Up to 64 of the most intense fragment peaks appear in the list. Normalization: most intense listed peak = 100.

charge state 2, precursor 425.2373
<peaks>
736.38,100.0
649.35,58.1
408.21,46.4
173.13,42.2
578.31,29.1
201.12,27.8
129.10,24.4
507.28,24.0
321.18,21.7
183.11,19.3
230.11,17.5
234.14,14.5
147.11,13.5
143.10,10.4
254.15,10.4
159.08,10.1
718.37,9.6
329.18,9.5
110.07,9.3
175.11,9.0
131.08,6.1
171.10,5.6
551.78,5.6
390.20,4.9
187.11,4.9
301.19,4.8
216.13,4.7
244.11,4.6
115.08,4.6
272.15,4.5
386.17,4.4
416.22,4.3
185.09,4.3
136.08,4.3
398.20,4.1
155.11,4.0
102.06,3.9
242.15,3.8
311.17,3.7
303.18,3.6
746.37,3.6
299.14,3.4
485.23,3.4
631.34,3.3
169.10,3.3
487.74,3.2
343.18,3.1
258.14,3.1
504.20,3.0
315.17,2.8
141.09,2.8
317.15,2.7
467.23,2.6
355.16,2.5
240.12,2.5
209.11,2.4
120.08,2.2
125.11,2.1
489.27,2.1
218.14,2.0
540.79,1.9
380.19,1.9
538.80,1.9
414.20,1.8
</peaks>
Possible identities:
* ISAAVSSSK, 99%
Modified residues: none
Molecular formula: C35H64N10O14
Error: -0.4 ppm
Intensity explained: 71%
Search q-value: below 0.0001
Source protein: Ganglioside GM2 activator (GM2A, A0A8V0Z086)
Organism: Gallus gallus
Precursor neutral mass: 848.460 Da
Ion assignments: 147.11 is y1, 234.14 is y2, 321.18 is y3, 408.21 is y4, 507.28 is y5, 578.31 is y6, 649.35 is y7, 736.38 is y8, 201.12 is b2, 390.20 is y4-H2O, 489.27 is y5-H2O, 631.34 is y7-H2O, 718.37 is y8-H2O, 183.11 is b2-H2O, 254.15 is b3-H2O, 173.13 is a2, 169.10 is int(VS-H2O), 187.11 is int(VS), 230.11 is int(SAA), 242.15 is int(AAV), 329.18 is int(SAAV)

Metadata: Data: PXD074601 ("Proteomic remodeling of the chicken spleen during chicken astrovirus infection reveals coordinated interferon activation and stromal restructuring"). The sample was prepared from Gallus gallus. Experimental condition: strain: specific-pathogen-free White Leghorn; material: spleen; time: 4 days post-infection. Proteins were digested with trypsin. Acquired on Q Exactive.